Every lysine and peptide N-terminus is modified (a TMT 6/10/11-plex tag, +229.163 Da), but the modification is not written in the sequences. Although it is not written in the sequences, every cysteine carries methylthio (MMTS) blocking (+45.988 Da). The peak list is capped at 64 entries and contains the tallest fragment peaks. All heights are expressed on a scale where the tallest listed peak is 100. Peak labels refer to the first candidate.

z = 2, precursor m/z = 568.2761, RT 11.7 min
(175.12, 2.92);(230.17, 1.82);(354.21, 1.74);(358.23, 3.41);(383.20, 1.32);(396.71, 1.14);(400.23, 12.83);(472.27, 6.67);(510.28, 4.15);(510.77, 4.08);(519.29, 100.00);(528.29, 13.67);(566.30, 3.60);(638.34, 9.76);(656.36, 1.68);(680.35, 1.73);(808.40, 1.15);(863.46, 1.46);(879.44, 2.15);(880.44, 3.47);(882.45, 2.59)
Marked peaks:
175.12 y1
400.23 y4
358.23 b1
472.27 b2
383.20 y4-NH3
566.30 y6-H3PO4
680.35 y7-H3PO4
638.34 b4-H3PO4
863.46 b7-H3PO4
519.29 parent-H3PO4++
230.17 whole tag
Shortlist:
1. QNPS[+79.9663]PGAR (0.99)
Mods: phosphorylation on S4 | Formula: C41[13C]4H76N14[15N]O17P | Calculated monoisotopic mass: 1134.5386 Da | Error: -0.8 ppm | Intensity explained: 80% | From protein: Junctophilin-1 (Jph1, Q9ET80) | Residues: 487-494 | Species: Mus musculus | Order not fixed by the main ion series: P3-S4, P5-A7

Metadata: This sample is of Mus musculus origin. Experimental condition: strain: C57BL/6J; material: quadriceps muscle; extract: TiO2 phosphopeptide enrichment (acetyl-lysine flow-through); sex: female; mixed groups: young, aged, aged + Corylin, pooled reference. Digestion was done with trypsin. Instrument | Orbitrap Fusion Lumos.